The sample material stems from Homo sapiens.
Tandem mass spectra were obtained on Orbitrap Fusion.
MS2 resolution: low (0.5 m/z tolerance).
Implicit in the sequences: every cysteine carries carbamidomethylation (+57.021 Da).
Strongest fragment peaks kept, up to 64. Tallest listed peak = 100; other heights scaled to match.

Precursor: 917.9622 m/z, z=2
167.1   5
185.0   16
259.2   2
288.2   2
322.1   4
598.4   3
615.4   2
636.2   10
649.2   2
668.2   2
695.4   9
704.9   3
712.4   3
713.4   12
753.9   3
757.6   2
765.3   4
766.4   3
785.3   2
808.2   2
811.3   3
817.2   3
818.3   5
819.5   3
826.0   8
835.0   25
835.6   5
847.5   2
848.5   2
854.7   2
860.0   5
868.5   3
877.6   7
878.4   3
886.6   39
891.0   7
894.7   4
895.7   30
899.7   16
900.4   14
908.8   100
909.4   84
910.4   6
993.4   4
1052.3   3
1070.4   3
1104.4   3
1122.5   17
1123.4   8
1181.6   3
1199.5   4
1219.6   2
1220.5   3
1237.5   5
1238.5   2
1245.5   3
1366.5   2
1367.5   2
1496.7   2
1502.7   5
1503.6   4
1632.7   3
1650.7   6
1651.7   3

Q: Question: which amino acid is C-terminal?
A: Arginine (R).

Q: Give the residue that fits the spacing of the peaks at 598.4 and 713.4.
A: The gap amounts to 115.0; the matching residue is aspartate (D) at residue mass 115.0.

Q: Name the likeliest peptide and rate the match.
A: R[Label:13C(6)15N(4)]R[Label:13C(6)15N(4)]K[Label:13C(6)15N(2)]EDEVEEWQHR[Label:13C(6)15N(4)] 0.99

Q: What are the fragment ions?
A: y1 = 185.0, y2 = 322.1, y4 = 636.2, y5 = 765.3, y7 = 993.4, y8 = 1122.5, y9 = 1237.5, y10 = 1366.5, y11 = 1502.7, y12++ = 835.0, b4 = 598.4, b5 = 713.4, b8 = 1070.4, b9 = 1199.5, y1-H2O = 167.1, y8-H2O = 1104.4, y9-H2O = 1219.6, y9-NH3 = 1220.5, b5-H2O = 695.4, b9-H2O = 1181.6, b11-NH3 = 1496.7, b12-H2O = 1632.7, precursor-H2O++ = 908.8, y8 13C = 1123.4, y9 13C = 1238.5, y10 13C = 1367.5, y11 13C = 1503.6